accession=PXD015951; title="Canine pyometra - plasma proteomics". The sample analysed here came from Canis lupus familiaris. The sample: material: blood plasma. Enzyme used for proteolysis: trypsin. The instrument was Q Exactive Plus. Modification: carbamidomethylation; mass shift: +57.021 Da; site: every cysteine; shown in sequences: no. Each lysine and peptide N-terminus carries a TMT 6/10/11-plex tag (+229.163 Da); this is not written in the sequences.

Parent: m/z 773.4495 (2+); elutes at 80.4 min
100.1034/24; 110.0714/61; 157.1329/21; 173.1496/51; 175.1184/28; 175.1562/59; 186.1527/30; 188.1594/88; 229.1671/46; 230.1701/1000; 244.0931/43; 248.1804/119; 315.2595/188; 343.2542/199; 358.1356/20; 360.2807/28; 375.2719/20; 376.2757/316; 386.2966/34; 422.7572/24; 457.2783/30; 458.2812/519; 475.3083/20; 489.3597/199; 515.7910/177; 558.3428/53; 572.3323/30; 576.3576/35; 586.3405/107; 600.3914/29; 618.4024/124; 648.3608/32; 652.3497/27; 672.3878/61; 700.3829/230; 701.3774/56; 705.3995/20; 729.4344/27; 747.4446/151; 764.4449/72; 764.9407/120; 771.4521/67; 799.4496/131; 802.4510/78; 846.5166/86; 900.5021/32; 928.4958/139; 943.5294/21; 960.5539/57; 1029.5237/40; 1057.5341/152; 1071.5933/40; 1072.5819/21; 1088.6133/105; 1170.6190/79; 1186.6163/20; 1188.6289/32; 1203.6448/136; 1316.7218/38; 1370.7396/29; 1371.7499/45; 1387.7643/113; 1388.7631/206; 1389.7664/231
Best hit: IDQNVEELK, near certain, 99%
Modifications: only the fixed ones
Elemental formula: C62[13C]8H118N14[15N]2O22
Calculated mass: 1544.8816 Da
Precursor mass error: +1.9 ppm
Intensity explained: 70%
Bonds covered: 8 of 8
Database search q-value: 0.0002
Species: Canis lupus
Precursor neutral mass: 1544.884 Da
Order not fixed by the main ion series: none
What each peak is:
230.1701: intact tag
244.0931: int DQ
315.2595: a1
343.2542: b1
358.1356: int DQN
376.2757: y1
458.2812: b2
489.3597: y2
558.3428: a3
586.3405: b3
600.3914: y3-H2O
618.4024: y3
672.3878: a4
700.3829: b4
729.4344: y4-H2O
747.4446: y4
764.4449: parent-H2O^2
764.9407: parent-NH3^2
771.4521: a5
799.4496: b5
846.5166: y5
900.5021: a6
928.4958: b6
943.5294: y6-NH3
960.5539: y6
1057.5341: b7
1071.5933: y7-NH3
1088.6133: y7
1170.6190: b8
1186.6163: y8-NH3
1203.6448: y8